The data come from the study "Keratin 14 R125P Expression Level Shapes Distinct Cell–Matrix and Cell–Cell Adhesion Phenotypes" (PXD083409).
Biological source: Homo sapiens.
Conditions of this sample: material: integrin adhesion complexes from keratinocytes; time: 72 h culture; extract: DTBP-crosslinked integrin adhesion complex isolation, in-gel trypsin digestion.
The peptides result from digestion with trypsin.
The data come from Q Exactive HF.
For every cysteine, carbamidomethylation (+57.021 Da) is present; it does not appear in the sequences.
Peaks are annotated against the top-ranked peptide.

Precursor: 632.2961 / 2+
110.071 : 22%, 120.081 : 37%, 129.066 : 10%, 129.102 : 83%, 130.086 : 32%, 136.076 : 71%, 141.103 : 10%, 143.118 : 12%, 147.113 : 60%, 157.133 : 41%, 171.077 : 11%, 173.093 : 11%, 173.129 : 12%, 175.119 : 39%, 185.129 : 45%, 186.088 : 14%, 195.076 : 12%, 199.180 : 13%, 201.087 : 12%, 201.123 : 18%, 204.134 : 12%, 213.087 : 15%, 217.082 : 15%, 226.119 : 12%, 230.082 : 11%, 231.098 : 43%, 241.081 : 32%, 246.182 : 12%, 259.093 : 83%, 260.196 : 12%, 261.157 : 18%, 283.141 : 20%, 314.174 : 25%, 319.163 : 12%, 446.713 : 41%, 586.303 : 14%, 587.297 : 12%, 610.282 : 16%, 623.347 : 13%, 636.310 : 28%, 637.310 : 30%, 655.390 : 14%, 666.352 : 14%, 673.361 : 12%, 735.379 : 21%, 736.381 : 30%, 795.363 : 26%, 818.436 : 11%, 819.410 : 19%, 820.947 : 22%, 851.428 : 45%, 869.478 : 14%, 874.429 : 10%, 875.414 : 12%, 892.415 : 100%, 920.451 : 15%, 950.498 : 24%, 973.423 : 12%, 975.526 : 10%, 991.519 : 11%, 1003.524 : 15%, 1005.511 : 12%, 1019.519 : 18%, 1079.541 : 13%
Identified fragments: 147.113 y1+; 261.157 y2+; 610.282 y5+; 795.363 y7+; 892.415 y8+; 446.713 y8++; 1005.511 y9+; 259.093 b2+; 129.102 y1-H2O+; 130.086 y1-NH3+; 241.081 b2-H2O+; 231.098 a2+; 283.141 internal-PGQ; 120.081 F immonium
Candidates, best first:
1. EELPGQSFDNK | 0.99
Molecular formula: C54H82N14O21; Matched intensity: 40%; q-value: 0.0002; Measured neutral mass: 1262.578 Da